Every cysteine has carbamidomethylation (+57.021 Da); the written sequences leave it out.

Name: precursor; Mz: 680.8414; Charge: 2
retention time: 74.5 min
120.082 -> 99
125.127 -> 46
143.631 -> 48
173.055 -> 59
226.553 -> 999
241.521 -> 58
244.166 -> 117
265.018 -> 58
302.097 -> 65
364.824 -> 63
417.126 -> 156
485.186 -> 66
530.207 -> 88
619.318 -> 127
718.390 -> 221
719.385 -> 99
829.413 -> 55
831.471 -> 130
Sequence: DGEDLIVNFNPK, 0.99
PTMs: none; Monoisotopic mass: 1359.6670 Da; Precursor mass error: +0.9 ppm; Bond coverage: 7 of 11; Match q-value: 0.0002; Measured neutral mass: 1359.668 Da; Order taken from the database: D1-G2, N8-N10, P11-K12
Peak labels: 120.082 immonium F | 173.055 b2 | 244.166 y2 | 302.097 b3 | 417.126 b4 | 530.207 b5 | 619.318 y5 | 718.390 y6 | 831.471 y7

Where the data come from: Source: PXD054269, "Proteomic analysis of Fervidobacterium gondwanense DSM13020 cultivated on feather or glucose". The analysed material came from Fervidobacterium gondwanense DSM 13020. Sample conditions: strain: DSM 13020; genome: CP126501. The protease used was trypsin. Data acquired on Orbitrap Exploris 480.